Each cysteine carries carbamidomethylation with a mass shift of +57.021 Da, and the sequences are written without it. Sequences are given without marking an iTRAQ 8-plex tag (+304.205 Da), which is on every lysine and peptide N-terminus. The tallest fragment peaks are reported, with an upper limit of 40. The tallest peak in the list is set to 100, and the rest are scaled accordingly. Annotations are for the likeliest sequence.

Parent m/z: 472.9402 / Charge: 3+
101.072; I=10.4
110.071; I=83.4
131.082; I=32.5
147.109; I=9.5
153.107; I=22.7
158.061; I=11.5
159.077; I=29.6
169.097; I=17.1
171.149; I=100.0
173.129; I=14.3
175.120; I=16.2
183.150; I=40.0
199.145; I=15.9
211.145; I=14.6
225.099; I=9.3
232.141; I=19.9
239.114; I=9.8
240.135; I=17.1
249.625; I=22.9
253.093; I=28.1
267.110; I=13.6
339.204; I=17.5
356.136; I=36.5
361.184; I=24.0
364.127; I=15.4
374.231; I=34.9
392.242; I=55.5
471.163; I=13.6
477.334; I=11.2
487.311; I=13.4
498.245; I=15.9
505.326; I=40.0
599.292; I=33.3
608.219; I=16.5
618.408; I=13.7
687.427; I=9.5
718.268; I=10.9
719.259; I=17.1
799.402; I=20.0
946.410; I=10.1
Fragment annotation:
* 175.120 = y1
* 232.141 = y2
* 361.184 = y3
* 498.245 = y4
* 249.625 = y4++
* 599.292 = y5
* 799.402 = y7
* 392.242 = b1
* 505.326 = b2
* 618.408 = b3
* 487.311 = b2-H2O
* 687.427 = b4-H2O
* 477.334 = a2
* 110.071 = imm H
Potential peptides:
- SILSLTHEGR (99%)
Elemental formula: C54[13C]7H105N18[15N]O19; Mass error: -3.6 ppm; Intensity explained: 40%; Observed mass: 1415.799 Da

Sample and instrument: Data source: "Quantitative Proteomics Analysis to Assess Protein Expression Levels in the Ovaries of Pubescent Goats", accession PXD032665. The sample comes from Capra hircus. Sample details: strain: Anhui white goat; material: ovary; itraq mix: prepubertal and pubertal ovaries. Protease: trypsin. Acquisition instrument: Q Exactive HF.